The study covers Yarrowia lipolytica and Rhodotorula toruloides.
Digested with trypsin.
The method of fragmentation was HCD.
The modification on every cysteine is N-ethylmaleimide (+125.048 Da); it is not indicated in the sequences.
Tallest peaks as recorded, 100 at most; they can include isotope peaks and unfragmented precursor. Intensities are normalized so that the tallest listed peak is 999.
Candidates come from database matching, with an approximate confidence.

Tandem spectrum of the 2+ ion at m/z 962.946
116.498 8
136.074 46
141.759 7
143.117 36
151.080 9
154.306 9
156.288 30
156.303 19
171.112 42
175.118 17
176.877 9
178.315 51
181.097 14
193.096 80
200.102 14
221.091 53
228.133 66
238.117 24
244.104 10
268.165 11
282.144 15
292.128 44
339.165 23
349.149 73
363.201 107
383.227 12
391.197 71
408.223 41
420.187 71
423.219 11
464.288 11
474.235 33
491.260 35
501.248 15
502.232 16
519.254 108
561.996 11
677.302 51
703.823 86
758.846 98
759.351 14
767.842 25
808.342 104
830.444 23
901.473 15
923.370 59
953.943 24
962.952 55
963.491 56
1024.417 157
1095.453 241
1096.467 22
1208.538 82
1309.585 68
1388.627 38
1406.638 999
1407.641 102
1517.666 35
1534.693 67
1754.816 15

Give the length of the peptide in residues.
The peptide is 18 residues long.

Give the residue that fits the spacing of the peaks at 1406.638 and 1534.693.
Difference 128.055, in line with glutamine (Q) (residue mass 128.059).

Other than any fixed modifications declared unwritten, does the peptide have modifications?
No.

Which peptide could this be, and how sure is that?
AVGYQPTLATDMGGMQER - near certain

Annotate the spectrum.
175.118  y1
677.302  y6
808.342  y7
923.370  y8
1024.417  y9
1095.453  y10
1208.538  y11
1309.585  y12
1406.638  y13
703.823  y13^2
1534.693  y14
171.112  b2
228.133  b3
391.197  b4
519.254  b5
830.444  b8
901.473  b9
1388.627  y13-18
1517.666  y14-17
758.846  y14-18^2
501.248  b5-18
502.232  b5-17
143.117  a2
363.201  a4
491.260  a5
953.943  prec-18^2
962.952  prec^2
193.096  internal GY-28
221.091  internal GY
292.128  internal YQ
349.149  internal GYQ
383.227  internal PTLA
136.074  imm(Y)
759.351  y14-18^2 isotope
1407.641  y13 isotope

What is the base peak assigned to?
m/z 1406.638 corresponds to y13, i.e. the last 13 residues (PTLATDMGGMQER), charge 1+.

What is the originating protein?
ATP synthase subunit beta (RHTO0S_15e02234g, A0A061BL56, Rhodotorula toruloides), residues 336 to 353 (shared; other genes: 2).